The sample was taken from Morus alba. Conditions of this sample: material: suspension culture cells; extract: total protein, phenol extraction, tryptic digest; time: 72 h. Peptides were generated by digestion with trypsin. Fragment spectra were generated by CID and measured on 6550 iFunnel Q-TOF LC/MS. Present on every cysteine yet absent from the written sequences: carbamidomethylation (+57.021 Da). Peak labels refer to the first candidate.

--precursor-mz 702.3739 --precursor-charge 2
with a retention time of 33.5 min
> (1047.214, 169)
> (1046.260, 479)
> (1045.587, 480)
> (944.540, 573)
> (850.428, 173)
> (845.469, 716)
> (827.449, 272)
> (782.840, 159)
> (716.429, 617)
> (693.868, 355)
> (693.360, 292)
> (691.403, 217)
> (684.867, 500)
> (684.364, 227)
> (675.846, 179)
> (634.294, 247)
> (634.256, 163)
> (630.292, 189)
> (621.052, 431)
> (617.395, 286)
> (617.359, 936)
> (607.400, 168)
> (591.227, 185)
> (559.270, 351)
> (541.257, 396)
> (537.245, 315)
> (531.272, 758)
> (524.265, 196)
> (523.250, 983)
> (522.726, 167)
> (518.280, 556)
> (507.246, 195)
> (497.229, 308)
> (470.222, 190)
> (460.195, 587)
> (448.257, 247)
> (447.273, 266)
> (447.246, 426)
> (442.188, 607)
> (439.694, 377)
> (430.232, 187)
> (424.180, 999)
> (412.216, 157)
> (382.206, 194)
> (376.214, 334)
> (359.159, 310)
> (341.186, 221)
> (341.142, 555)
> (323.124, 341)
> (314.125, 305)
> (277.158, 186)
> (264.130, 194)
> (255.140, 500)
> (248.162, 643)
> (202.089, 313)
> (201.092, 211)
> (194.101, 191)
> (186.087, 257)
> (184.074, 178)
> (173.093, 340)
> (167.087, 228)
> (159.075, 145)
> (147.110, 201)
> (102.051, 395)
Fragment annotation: 617.36 y6 | 531.27 a6 | 845.47 y8 | 248.16 y2 | 716.43 y7 | 442.19 b5-H2O | 460.20 b5 | 944.54 y9 | 341.14 b4-H2O | 1045.59 y10 | 541.26 b6-H2O | 693.87 precursor-NH3²⁺ | 559.27 b6 | 173.09 a2 | 376.21 y3 | 359.16 b4 | 693.36 precursor-H2O²⁺ | 827.45 y8-H2O | 147.11 y1 | 430.23 y4-NH3
Likeliest peptide: EAGTTVEVVAAQTK - 99%
Modifications: none
Elemental formula: C59H102N16O23
Mass error: +2.0 ppm
Bond coverage: 8 of 13
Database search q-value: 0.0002
Residues whose order the peaks leave open: E1-T4, V9-A11